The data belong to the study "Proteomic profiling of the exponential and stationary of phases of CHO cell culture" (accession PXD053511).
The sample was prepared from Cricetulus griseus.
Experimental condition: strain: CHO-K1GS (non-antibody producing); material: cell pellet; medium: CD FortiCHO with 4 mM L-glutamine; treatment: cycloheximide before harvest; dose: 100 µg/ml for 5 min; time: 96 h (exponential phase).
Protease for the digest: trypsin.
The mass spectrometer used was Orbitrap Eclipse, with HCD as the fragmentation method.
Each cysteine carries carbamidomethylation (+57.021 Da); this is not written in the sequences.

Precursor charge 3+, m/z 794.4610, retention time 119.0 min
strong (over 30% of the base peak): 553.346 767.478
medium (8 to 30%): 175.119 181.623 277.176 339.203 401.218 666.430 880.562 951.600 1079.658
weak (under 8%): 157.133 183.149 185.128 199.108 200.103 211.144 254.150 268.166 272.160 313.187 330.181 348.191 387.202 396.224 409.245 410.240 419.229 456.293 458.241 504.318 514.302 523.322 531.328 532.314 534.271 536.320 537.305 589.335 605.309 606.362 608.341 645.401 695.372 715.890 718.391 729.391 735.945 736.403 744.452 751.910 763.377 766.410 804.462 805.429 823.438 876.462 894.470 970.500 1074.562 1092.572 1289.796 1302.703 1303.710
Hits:
#1 ALSFLGFSAPTPIQALTLPPAIR 99%
Modifications: none
Mass error: +3.9 ppm
Share of listed intensity explained: 87%
From protein: ATP-dependent RNA helicase (Ddx24, A0A8C2LMX8)
Species: Cricetulus griseus
Measured neutral mass: 2380.361 Da
Order not fixed by the main ion series: A1-L2, P10-T11, P12-I13, P20-I22
Annotated peaks:
a2	157.133
y1	175.119
int. PI-CO	183.149
b2	185.128
int. PT	199.108
int. QA	200.103
int. PI	211.144
b3-H2O	254.150
b3	272.160
y5^2+	277.176
int. IQA	313.187
int. LSF-H2O	330.181
int. PIQ	339.203
int. LSF	348.191
b4-H2O	401.218
int. PTPI	409.245
int. PIQA	410.240
b4	419.229
y4	456.293
a5	504.318
b5-H2O	514.302
int. PIQAL	523.322
y10-H2O^2+	531.328
b5	532.314
y5-NH3	536.320
int. PTPIQ	537.305
y5	553.346
b6	589.335
int. PTPIQA	608.341
y12^2+	645.401
y6	666.430
b7-H2O	718.391
y14-NH3^2+	735.945
b7	736.403
y14^2+	744.452
y7	767.478
b8-H2O	805.429
b8	823.438
b9-H2O	876.462
y8	880.562
b9	894.470
y9	951.600
b11-H2O	1074.562
y10	1079.658
b11	1092.572
y12	1289.796
b13	1302.703
b13 M+1	1303.710